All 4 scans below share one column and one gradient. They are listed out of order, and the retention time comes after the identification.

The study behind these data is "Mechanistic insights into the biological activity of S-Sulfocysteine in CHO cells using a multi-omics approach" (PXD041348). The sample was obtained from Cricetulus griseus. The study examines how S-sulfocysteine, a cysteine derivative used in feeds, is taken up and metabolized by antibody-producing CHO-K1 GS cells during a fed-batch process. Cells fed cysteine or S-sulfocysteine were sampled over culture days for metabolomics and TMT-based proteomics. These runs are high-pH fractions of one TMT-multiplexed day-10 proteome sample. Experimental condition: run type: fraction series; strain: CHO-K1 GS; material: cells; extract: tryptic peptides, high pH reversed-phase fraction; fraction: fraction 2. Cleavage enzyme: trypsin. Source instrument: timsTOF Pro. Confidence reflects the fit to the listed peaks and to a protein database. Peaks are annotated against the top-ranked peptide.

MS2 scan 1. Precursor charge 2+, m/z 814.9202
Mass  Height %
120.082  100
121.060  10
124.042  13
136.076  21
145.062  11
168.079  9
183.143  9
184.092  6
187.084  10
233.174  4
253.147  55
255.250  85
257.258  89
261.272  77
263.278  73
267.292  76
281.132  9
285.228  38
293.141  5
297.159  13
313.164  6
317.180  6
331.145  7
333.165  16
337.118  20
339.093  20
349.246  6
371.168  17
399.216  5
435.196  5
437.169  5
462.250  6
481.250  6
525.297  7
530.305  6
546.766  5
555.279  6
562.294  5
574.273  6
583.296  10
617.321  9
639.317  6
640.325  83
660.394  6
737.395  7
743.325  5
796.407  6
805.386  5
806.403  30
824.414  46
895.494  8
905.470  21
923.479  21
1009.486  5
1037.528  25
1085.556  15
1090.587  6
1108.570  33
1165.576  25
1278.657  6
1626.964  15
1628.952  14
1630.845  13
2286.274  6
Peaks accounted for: 525.297 b(2) | 640.325 b(3) | 824.414 b(5) | 923.479 b(6) | 1037.528 b(7) | 1108.570 b(8) | 1165.576 b(9) | 1278.657 b(10) | 905.470 b(6)-H2O | 806.403 parent-NH3^2 | 120.082 imm. F | 136.076 imm. Y
Potential peptides:
1. [TMTpro]-GYDPSVNAGIFNA (probable, 90%)
tR = 126.8 min

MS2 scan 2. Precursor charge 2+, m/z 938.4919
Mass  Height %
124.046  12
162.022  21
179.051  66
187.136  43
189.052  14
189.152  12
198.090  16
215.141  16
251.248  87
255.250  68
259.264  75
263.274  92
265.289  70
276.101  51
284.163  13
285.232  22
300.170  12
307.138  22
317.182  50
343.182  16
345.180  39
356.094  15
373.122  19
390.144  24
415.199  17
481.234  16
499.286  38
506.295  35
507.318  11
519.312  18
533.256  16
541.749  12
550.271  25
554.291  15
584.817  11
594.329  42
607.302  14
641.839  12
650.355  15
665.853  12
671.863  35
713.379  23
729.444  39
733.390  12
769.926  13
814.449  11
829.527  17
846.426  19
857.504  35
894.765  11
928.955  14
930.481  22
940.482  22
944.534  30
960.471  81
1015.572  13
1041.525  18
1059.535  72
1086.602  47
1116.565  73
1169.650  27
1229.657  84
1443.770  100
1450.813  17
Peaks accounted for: 179.051 y(1) | 276.101 y(2) | 390.144 y(3) | 519.312 b(2) | 729.444 b(4) | 857.504 b(5) | 944.534 b(6) | 1015.572 b(7) | 1086.602 b(8) | 373.122 y(3)-NH3 | 1169.650 b(9)-H2O
Potential peptides:
1. [TMTpro]-DVPLQSAATLSVNPC[Carbamidomethyl] (secure, 99%)
tR = 125.3 min

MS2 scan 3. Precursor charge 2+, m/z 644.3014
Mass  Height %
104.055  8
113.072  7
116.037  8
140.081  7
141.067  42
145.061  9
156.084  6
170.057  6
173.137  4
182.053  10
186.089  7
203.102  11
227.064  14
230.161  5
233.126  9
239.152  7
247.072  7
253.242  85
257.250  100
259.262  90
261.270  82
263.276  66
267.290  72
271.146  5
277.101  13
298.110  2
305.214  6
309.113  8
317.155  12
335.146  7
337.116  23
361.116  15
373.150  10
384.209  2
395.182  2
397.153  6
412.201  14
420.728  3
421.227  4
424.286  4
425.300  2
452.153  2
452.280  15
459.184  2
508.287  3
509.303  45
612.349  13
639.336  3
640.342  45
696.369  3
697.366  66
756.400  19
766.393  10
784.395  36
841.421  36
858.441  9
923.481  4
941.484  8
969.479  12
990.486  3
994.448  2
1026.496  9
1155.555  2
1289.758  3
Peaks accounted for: 452.280 b(1) | 509.303 b(2) | 640.342 b(3) | 697.366 b(4) | 784.395 b(5) | 841.421 b(6) | 969.479 b(7) | 1026.496 b(8) | 1155.555 b(9) | 766.393 b(5)-H2O | 424.286 a(1) | 612.349 a(3) | 756.400 a(5) | 941.484 a(7) | 104.055 imm. M | 305.214 whole tag
Potential peptides:
1. [TMTpro]-FGMGSGQGEN (secure, 99%)
tR = 79.3 min

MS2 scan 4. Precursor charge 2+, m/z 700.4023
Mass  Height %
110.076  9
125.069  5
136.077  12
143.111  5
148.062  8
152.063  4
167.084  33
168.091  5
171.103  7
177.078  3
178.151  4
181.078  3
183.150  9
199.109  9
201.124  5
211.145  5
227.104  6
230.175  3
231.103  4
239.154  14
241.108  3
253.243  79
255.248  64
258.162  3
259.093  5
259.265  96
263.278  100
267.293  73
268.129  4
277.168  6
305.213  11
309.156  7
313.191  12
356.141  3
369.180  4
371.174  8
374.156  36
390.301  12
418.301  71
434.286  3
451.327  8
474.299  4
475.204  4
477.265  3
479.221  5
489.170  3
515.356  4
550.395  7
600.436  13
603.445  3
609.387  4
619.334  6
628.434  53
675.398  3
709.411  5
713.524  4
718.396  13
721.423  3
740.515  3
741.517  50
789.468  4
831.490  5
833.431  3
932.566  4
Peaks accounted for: 148.062 y(1) | 374.156 y(3) | 475.204 y(4) | 418.301 b(1) | 515.356 b(2) | 628.434 b(3) | 741.517 b(4) | 259.093 y(2)-H2O | 356.141 y(3)-H2O | 390.301 a(1) | 600.436 a(3) | 713.524 a(4) | 305.213 whole tag
Potential peptides:
1. [TMTpro]-IPLIPSTPEE (secure, 99%)
tR = 139.5 min